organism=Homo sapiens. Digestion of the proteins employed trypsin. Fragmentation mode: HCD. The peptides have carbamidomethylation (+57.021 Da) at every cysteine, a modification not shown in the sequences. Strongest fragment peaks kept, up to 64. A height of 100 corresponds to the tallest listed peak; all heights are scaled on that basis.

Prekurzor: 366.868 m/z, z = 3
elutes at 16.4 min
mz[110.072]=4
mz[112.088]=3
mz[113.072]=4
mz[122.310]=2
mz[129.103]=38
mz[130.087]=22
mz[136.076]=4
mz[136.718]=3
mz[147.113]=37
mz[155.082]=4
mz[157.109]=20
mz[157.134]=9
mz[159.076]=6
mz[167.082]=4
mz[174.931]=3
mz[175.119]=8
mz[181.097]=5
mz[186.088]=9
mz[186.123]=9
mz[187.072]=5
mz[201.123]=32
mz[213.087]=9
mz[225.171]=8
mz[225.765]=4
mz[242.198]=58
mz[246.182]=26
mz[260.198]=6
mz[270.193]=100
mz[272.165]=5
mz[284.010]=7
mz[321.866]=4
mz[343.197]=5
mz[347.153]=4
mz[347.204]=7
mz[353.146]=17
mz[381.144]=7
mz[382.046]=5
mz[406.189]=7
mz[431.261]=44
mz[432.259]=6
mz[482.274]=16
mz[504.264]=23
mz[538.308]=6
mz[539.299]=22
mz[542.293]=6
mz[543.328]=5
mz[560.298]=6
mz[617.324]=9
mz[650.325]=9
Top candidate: RIPN[Deamidated]GEANVK
Conf.: 99%
Other possibilities: none in contention
PTMs: deamidation on N4
Calculated monoisotopic mass: 1097.5829 Da
Observed mass: 1097.582 Da
Ions assigned:
mz[110.072]=4 = unassigned
mz[112.088]=3 = R-NH3 immonium
mz[113.072]=4 = unassigned
mz[122.310]=2 = unassigned
mz[129.103]=38 = y1-H2O
mz[130.087]=22 = y1-NH3
mz[136.076]=4 = unassigned
mz[136.718]=3 = unassigned
mz[147.113]=37 = y1
mz[155.082]=4 = unassigned
mz[157.109]=20 = unassigned
mz[157.134]=9 = unassigned
mz[159.076]=6 = int(GE-CO)
mz[167.082]=4 = unassigned
mz[174.931]=3 = unassigned
mz[175.119]=8 = b3-H2O²⁺
mz[181.097]=5 = unassigned
mz[186.088]=9 = int(AN)
mz[186.123]=9 = unassigned
mz[187.072]=5 = int(GE)
mz[201.123]=32 = unassigned
mz[213.087]=9 = int(PN[Deamidated])
mz[225.171]=8 = unassigned
mz[225.765]=4 = unassigned
mz[242.198]=58 = a2
mz[246.182]=26 = y2
mz[260.198]=6 = unassigned
mz[270.193]=100 = b2
mz[272.165]=5 = unassigned
mz[284.010]=7 = unassigned
mz[321.866]=4 = unassigned
mz[343.197]=5 = y3-NH3
mz[347.153]=4 = unassigned
mz[347.204]=7 = unassigned
mz[353.146]=17 = unassigned
mz[381.144]=7 = unassigned
mz[382.046]=5 = unassigned
mz[406.189]=7 = unassigned
mz[431.261]=44 = y4
mz[432.259]=6 = unassigned
mz[482.274]=16 = b4
mz[504.264]=23 = unassigned
mz[538.308]=6 = unassigned
mz[539.299]=22 = b5
mz[542.293]=6 = y5-H2O
mz[543.328]=5 = unassigned
mz[560.298]=6 = y5
mz[617.324]=9 = y6
mz[650.325]=9 = b6-H2O